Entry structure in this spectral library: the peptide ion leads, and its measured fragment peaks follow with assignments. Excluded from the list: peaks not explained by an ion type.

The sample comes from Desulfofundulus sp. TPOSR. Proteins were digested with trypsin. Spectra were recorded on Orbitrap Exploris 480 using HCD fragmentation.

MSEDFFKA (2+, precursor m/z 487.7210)
[102.056, 16] "imm. E"|[104.053, 100] "imm. M"|[120.082, 43] "imm. F"|[191.087, 23] "a2"|[201.125, 25] "y2-NH3"
[218.151, 24] "y2"|[219.080, 13] "b2"|[332.111, 14] "internal SED"|[365.221, 14] "y3"|[392.147, 9] "internal EDF"
[479.180, 15] "internal SEDF"|[512.294, 18] "y4"|[627.322, 12] "y5"|[756.360, 23] "y6"|[843.392, 57] "y7"
How sure: 0.99

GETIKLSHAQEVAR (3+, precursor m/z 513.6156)
[102.056, 4] "imm. E"|[110.072, 23] "imm. H"|[159.077, 37] "a2"|[175.120, 14] "y1"|[187.072, 38] "b2"
[187.145, 27] "internal TI-CO"|[215.139, 6] "internal TI"|[225.098, 4] "internal SH"|[242.188, 5] "internal IK"|[246.157, 4] "y2"
[270.111, 12] "b3-H2O"|[288.121, 28] "b3"|[345.226, 10] "y3"|[383.195, 6] "b4-H2O"|[405.716, 17] "y7++"
[424.738, 9] "b8-H2O++"|[433.743, 16] "b8++"|[449.232, 23] "y8++"|[451.594, 27] "y12+++"|[466.281, 4] "internal KLSH"
[469.262, 6] "b9++"|[474.270, 28] "y4"|[494.610, 4] "y13+++"|[494.946, 5] "y13+++ isotope"|[505.775, 30] "y9++"
[507.613, 26] "p-H2O+++"|[507.950, 40] "p-H2O+++ isotope"|[560.817, 6] "y10-H2O++"|[561.309, 10] "y10-NH3++"|[569.823, 100] "y10++"
[584.314, 4] "y5-H2O"|[585.304, 10] "y5-NH3"|[597.812, 5] "b11++"|[626.366, 29] "y11++"|[667.887, 4] "y12-H2O++"
[673.361, 69] "y6"|[676.890, 39] "y12++"|[729.420, 9] "b7"|[810.428, 15] "y7"|[866.472, 5] "b8"
[897.458, 30] "y8"|[1010.539, 19] "y9"
How sure: 0.99

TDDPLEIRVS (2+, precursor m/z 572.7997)
[102.056, 11] "imm. E"|[189.088, 21] "a2"|[217.083, 55] "b2"|[314.099, 11] "b3-H2O"|[332.110, 33] "b3"
[361.221, 16] "y3"|[407.248, 46] "y7++"|[474.307, 41] "y4"|[603.348, 48] "y5"|[716.433, 37] "y6"
[813.487, 100] "y7"|[928.520, 21] "y8"
How sure: 0.99

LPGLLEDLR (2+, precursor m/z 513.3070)
[155.083, 14] "internal PG"|[175.120, 4] "y1"|[183.151, 11] "a2"|[211.147, 5] "b2"|[268.168, 17] "b3"
[288.205, 41] "y2"|[353.257, 6] "a4"|[381.252, 8] "b4"|[403.232, 4] "y3"|[456.763, 100] "y8++"
[532.277, 14] "y4"|[625.325, 17] "internal PGLLED"|[645.362, 29] "y5"|[758.447, 11] "y6"|[815.466, 67] "y7"
[912.522, 25] "y8"
How sure: 0.99